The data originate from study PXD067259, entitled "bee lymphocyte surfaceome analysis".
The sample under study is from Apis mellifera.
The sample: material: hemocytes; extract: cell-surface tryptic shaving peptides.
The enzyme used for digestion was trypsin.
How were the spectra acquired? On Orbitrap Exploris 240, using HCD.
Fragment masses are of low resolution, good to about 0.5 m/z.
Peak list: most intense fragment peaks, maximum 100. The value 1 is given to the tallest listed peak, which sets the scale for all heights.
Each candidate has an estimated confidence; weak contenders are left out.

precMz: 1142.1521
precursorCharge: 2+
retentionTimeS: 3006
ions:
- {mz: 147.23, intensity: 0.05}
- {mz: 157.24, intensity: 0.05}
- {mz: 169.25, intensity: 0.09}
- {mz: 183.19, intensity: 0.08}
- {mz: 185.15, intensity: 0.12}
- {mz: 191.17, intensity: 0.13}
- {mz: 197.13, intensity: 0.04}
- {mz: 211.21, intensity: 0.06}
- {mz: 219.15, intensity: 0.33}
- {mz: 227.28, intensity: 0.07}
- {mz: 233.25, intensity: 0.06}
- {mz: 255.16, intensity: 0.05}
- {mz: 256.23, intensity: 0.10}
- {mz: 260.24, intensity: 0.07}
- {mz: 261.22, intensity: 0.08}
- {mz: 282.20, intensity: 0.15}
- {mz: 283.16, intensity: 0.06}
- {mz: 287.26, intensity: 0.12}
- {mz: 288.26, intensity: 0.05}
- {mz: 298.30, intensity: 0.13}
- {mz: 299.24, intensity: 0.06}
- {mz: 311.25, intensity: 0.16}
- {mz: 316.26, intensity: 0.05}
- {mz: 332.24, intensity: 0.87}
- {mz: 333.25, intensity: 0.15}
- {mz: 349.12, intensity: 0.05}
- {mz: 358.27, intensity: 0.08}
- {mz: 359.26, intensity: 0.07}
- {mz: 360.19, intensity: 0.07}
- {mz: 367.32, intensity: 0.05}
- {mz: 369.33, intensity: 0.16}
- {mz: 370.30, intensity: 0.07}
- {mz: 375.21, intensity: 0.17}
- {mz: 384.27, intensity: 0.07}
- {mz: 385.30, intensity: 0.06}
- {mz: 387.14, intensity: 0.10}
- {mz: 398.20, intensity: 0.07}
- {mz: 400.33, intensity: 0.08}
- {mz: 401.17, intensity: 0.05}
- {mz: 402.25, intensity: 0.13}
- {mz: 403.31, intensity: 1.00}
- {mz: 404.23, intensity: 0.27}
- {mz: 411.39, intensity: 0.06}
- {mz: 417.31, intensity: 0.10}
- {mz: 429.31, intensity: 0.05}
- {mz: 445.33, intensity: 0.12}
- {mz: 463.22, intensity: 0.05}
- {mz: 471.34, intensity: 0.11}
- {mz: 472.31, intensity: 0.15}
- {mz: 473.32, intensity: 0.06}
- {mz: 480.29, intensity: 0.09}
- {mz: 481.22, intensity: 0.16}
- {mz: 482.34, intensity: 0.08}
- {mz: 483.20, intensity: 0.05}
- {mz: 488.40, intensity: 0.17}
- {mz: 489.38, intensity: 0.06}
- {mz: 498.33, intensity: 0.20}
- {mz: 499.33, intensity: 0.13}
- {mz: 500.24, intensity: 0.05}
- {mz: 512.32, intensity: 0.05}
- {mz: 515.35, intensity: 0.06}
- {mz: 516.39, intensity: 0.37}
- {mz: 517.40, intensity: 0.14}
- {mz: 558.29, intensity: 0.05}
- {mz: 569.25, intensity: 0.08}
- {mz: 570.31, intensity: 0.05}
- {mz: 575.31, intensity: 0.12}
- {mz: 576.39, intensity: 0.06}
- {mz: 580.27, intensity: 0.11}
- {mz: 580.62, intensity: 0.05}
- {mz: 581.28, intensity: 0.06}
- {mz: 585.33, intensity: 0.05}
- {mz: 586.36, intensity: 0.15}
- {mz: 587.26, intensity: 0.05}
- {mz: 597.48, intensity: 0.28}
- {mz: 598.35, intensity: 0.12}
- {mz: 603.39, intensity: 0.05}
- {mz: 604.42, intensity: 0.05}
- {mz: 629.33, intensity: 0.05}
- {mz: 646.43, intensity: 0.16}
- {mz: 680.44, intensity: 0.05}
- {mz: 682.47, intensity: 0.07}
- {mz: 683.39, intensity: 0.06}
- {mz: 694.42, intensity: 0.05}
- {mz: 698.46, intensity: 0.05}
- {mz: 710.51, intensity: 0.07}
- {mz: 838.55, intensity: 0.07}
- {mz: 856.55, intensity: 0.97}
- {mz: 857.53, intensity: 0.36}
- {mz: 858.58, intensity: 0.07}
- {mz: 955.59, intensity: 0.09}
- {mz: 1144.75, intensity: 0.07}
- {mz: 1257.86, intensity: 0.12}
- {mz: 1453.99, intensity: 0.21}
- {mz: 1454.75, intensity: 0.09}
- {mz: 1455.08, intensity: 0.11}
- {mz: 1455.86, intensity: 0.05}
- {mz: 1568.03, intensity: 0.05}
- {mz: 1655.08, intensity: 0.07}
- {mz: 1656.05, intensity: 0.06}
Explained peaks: 147.23 = y1; 260.24 = y2; 488.40 = y4; 575.31 = y5; 646.43 = y6; 856.55 = y8; 955.59 = y9; 1257.86 = y12; 1453.99 = y14; 1568.03 = y15; 1655.08 = y16; 219.15 = b2; 332.24 = b3; 403.31 = b4; 516.39 = b5; 471.34 = y4-17; 558.29 = y5-17; 838.55 = y8-18; 498.33 = b5-18; 698.46 = b7-18; 191.17 = a2; 375.21 = a4; 404.23 = b4+i; 489.38 = y4+i; 517.40 = b5+i; 576.39 = y5+i; 857.53 = y8+i; 1656.05 = y16+i
Sequence: AFIAIISNPVNSTVPIASEVLK, near certain, 99%
Molecular formula: C105H175N25O31
Calculated mass: 2282.2886 Da
Mass error: +0.5 ppm
Cleavages seen: 15 of 21
Order not shown by the fragments: A1-F2, P9-V10, N11-T13, P15-I16, E19-V20